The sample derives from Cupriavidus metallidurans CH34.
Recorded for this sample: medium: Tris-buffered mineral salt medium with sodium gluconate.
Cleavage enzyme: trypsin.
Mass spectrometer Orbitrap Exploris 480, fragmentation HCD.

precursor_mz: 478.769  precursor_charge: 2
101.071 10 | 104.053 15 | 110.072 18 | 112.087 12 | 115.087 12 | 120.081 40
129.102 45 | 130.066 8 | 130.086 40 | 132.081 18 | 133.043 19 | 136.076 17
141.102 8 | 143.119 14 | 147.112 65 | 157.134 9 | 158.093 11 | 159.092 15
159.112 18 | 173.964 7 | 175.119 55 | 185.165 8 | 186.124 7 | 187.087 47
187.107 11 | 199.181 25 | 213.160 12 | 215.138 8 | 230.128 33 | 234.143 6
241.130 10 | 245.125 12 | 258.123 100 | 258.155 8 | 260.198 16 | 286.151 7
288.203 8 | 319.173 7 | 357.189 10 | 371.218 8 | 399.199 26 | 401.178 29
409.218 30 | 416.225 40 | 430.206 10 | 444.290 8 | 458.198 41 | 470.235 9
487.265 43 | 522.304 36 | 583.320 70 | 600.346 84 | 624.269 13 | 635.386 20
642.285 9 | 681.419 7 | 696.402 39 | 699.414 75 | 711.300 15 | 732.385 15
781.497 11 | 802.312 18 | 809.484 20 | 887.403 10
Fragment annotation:
258.123,b2+
600.346,y6+
699.414,y7+
583.320,y6-NH3+
175.119,y1+
487.265,y5+
416.225,y4+
230.128,a2+
399.199,y4-NH3+
159.092,imm(W)
245.125,y2-NH3+
112.087,imm(R-NH3)
158.093,y1-NH3+
357.189,b3+
470.235,y5-NH3+
319.173,y3+
Likeliest peptide: AWVLAPGSR
P(correct): 0.99
Modified residues: none | Molecular formula: C44H69N13O11 | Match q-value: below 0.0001 | Protein: ATPase (yjgR, Q1LQA4) | Position in protein: 377-385 | Taxon: Cupriavidus metallidurans | Precursor neutral mass: 955.523 Da | Order not shown by the fragments: A1-W2, G7-S8